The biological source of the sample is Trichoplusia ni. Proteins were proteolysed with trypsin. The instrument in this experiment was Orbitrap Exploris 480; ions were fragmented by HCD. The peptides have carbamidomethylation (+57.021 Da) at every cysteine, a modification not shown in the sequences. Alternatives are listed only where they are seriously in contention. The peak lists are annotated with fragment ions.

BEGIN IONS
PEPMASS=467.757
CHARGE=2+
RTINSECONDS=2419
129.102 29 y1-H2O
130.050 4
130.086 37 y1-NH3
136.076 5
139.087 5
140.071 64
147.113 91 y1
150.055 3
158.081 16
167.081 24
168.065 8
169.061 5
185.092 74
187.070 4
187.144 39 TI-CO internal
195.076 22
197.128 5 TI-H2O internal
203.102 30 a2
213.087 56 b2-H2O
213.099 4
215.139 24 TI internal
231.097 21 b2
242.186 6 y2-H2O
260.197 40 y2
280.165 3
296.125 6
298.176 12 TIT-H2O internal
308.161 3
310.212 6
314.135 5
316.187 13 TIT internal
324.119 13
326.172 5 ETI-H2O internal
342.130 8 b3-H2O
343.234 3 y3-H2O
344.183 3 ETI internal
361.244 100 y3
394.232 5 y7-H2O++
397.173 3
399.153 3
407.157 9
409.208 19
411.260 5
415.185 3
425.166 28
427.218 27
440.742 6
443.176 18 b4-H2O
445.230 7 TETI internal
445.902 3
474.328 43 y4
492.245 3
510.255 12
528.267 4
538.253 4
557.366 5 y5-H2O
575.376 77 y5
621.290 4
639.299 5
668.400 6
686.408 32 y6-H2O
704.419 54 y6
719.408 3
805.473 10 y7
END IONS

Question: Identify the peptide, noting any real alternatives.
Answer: ETETITIK (99%)

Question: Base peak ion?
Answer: Peak m/z 361.244 -> y3: the last 3 residues (TIK), charge 1+.

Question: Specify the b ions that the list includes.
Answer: b2.